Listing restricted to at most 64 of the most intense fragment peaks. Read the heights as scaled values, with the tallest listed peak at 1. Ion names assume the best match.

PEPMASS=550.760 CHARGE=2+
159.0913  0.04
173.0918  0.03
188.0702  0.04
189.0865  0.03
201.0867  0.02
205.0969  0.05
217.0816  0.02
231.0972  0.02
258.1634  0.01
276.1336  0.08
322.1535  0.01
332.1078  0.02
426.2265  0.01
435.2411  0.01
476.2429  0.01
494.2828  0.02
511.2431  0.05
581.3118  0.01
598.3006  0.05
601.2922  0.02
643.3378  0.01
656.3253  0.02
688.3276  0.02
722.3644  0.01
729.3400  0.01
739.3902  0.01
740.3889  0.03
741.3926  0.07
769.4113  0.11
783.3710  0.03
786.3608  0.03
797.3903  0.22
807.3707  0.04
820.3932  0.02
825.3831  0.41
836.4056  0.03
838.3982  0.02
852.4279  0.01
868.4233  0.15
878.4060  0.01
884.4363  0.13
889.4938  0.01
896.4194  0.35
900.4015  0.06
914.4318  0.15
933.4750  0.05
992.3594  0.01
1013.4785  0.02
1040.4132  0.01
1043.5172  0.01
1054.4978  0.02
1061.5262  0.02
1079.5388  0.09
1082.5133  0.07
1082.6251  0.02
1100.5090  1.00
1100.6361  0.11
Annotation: 205.0969 -> y1 +W; 276.1336 -> y2 +A; 656.3253 -> y5 +RSH; 769.4113 -> y6 +L; 884.4363 -> y7 +D; 1013.4785 -> y8 +E; 217.0816 -> b2 +SE; 332.1078 -> b3 +D; 601.2922 -> b5 +LR; 688.3276 -> b6 +S; 825.3831 -> b7 +H; 896.4194 -> b8 +A; 807.3707 -> b7-18; 878.4060 -> b8-18; 189.0865 -> a2; 797.3903 -> a7; 868.4233 -> a8; 1100.5090 -> precursor; 494.2828 -> internal-LRSH; 159.0913 -> imm W
Interpretation: SEDLRSHAW
Confidence: 99%
Molecular formula: C47H69N15O16 | Calculated mass: 1099.5047 Da | Bonds covered: 8 of 8 | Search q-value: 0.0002 | Source protein: Breast cancer anti-estrogen resistance protein 3 (BCAR3, O75815) | Species: Homo sapiens | Neutral mass: 1099.505 Da | Order taken from the database: none

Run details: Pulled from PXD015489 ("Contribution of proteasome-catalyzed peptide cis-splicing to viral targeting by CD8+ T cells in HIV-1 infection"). The sample comes from Homo sapiens. The sample: strain: C8166; material: T cell line cells; treatment: HIV-1 IIIB infection; extract: HLA class I-bound peptides (W6/32 immunoprecipitation). The peptides were not produced by a protease digestion step. The instrument was Orbitrap Fusion Lumos.